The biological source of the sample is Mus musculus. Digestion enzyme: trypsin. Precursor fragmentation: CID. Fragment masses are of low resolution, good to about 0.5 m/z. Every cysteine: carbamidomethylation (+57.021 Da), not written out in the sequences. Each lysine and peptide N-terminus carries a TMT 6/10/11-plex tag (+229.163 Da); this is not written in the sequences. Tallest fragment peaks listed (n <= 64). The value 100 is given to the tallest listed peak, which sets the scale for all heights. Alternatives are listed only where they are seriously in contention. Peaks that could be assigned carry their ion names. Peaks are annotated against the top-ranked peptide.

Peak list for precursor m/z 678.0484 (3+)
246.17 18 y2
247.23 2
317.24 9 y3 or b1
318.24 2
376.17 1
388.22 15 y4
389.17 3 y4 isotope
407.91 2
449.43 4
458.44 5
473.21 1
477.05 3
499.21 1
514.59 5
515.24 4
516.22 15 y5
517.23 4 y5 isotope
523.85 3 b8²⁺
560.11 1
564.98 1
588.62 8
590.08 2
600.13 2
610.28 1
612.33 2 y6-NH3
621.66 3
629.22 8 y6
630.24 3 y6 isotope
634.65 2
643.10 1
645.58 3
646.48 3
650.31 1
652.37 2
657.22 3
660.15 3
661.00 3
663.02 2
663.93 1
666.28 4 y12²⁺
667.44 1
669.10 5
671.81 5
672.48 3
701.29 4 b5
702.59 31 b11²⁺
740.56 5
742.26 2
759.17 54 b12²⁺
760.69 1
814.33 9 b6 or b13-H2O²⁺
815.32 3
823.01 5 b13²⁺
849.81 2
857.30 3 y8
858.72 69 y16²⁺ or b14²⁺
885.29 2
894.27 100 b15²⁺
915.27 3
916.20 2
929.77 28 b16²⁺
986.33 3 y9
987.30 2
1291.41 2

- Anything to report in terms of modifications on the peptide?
  None.

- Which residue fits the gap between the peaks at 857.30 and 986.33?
  The residue mass of glutamate (E) is 129.04, which matches the gap of 129.03.

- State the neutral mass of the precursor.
  Mass (neutral) 2031.123 Da, computed as (m/z − 1.00728) × 3.

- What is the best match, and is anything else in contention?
  SSALLLTMEDLLQAAAR
Posterior probability: 0.99

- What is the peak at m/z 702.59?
  mz=702.59; ion=b11²⁺; description=the first 11 residues (SSALLLTMEDL), charge 2+

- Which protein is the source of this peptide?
  Peroxisomal ATPase PEX6 (Pex6, Q99LC9), residues 942 to 958.

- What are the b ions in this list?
  b5, b8, b11, b12, b13, b15 and b16.

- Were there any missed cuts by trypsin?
  The peptide contains none.